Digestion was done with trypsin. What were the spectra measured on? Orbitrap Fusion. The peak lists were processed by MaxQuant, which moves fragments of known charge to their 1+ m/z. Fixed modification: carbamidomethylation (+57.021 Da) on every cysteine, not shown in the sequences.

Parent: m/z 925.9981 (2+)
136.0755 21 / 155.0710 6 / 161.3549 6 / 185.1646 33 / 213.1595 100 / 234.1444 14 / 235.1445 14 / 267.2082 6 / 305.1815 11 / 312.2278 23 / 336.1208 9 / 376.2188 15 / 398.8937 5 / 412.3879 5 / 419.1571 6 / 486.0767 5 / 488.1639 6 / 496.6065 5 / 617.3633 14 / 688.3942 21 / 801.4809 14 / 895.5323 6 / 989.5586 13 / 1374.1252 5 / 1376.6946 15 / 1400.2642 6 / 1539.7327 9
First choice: VLVYGDTNSTLAGALAASK (near certain)
Formula: C81H135N21O28 | Calculated monoisotopic mass: 1849.9785 Da | Precursor error: +1.7 ppm | Matched intensity: 77% | Precursor neutral mass: 1849.982 Da
Ion assignments:
| m/z | ion |
|---|---|
| 136.0755 | Y immonium |
| 185.1646 | a2 |
| 213.1595 | b2 |
| 234.1444 | y2 |
| 305.1815 | y3 |
| 312.2278 | b3 |
| 336.1208 | int(YGD) |
| 376.2188 | y4 |
| 617.3633 | y7 |
| 688.3942 | y8 |
| 801.4809 | y9 |
| 989.5586 | y11 |
| 1376.6946 | y15 |